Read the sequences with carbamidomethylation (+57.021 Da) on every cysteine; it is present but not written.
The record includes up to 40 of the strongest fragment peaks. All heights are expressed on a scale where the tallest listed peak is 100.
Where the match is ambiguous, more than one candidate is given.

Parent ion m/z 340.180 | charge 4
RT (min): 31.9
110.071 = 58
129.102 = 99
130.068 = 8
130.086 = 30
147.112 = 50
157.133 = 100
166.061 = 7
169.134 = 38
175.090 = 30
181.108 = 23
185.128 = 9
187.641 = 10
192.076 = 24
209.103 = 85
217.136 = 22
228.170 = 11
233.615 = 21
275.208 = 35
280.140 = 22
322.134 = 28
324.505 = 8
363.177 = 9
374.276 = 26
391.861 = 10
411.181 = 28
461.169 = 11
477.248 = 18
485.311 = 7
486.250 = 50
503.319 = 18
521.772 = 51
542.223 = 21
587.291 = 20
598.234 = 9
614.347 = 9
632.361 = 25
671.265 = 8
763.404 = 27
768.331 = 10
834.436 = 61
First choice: ALMAHAMEEVKK [firm]
Molecular formula: C58H100N16O17S2
Cleavages seen: 10 of 11
Species: Homo sapiens
Order taken from the database: A1-L2
Matched peaks: y1 = 147.112, y2 = 275.208, y3 = 374.276, y3++ = 187.641, y4 = 503.319, y5 = 632.361, y6 = 763.404, y7 = 834.436, y8++ = 486.250, y8+++ = 324.505, y9++ = 521.772, y10++ = 587.291, y10+++ = 391.861, b2 = 185.128, y1-H2O = 129.102, y1-NH3 = 130.086, y4-H2O = 485.311, y5-H2O = 614.347, y8-H2O++ = 477.248, a2 = 157.133, internal-AH-CO = 181.108, internal-AH = 209.103, internal-VK = 228.170, internal-AHA = 280.140, internal-MAHA = 411.181, internal-AMEE = 461.169, imm. H = 110.071

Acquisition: The sample under study is from Homo sapiens. Ion dissociation was performed by HCD.